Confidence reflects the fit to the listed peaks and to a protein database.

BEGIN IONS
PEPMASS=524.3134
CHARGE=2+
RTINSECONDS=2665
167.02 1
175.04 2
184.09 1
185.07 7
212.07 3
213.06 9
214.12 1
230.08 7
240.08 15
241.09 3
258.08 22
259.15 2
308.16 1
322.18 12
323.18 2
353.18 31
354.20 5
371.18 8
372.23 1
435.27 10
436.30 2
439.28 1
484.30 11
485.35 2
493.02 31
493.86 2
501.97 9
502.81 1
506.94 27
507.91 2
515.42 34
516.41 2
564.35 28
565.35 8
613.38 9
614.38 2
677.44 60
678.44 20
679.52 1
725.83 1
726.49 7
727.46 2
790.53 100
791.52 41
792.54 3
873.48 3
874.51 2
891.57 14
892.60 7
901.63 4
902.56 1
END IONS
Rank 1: [Carbamidomethyl]-VTILELFR (likely, 75%)
Measured neutral mass: 1046.612 Da
Peak annotations: 322.18: y2 | 435.27: y3 | 564.35: y4 | 677.44: y5 | 790.53: y6 | 891.57: y7 | 258.08: b2 | 371.18: b3 | 484.30: b4 | 613.38: b5 | 726.49: b6 | 873.48: b7 | 240.08: b2-H2O | 353.18: b3-H2O | 230.08: a2 | 515.42: prec-H2O^2+ | 372.23: b3 isotope | 436.30: y3 isotope | 485.35: b4 isotope | 565.35: y4 isotope | 614.38: b5 isotope | 678.44: y5 isotope | 727.46: b6 isotope | 791.52: y6 isotope | 892.60: y7 isotope

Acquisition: The sample was obtained from Homo sapiens. Experimental condition: clinical group: degenerated disc. Protein cleavage by trypsin. Recorded with CID fragmentation (instrument: LTQ Orbitrap Velos). Fragment tolerance: 0.5 m/z.